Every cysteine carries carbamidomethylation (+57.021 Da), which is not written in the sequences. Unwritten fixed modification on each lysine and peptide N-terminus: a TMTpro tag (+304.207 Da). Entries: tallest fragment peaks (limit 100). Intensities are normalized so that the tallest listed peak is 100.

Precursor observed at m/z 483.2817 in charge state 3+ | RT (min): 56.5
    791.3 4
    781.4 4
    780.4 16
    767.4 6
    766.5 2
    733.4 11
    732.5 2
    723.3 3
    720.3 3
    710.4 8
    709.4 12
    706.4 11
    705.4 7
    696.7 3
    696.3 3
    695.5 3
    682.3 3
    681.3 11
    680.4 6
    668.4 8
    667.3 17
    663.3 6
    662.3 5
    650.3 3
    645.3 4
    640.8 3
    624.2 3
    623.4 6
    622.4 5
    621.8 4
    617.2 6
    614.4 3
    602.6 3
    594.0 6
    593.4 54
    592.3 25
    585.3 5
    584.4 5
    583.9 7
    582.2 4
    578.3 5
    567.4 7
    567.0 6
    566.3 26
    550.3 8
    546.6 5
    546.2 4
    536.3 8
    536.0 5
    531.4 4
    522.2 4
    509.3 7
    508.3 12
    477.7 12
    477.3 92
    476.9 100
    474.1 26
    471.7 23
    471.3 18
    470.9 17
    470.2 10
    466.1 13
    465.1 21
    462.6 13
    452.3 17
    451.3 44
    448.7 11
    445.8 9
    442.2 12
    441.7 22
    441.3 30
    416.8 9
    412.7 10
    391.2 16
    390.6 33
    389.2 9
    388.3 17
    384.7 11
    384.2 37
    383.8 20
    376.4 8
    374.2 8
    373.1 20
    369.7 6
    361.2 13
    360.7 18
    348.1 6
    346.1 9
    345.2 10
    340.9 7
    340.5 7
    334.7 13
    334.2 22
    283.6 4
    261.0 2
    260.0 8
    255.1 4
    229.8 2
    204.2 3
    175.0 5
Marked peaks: y(1) +K at 451.3, y(2) +D at 566.3, y(3) +T at 667.3, y(5)^2 +IT at 441.3, b(3) +FDI at 680.4, b(4)^2 +T at 391.2, precursor-18^3 at 477.3, y(3)+i at 668.4
Sequences that fit:
1. FDITTDK, more likely than not
Precursor neutral mass: 1446.823 Da

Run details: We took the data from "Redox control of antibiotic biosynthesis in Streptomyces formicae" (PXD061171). Source species: Streptomyces formicae. The sample: material: whole-cell biomass; medium: SFM agar; time: 5 days growth. The peptides result from digestion with trypsin. Which instrument and fragmentation? Orbitrap Eclipse and CID. The fragment scans are low resolution (about ±0.5 m/z).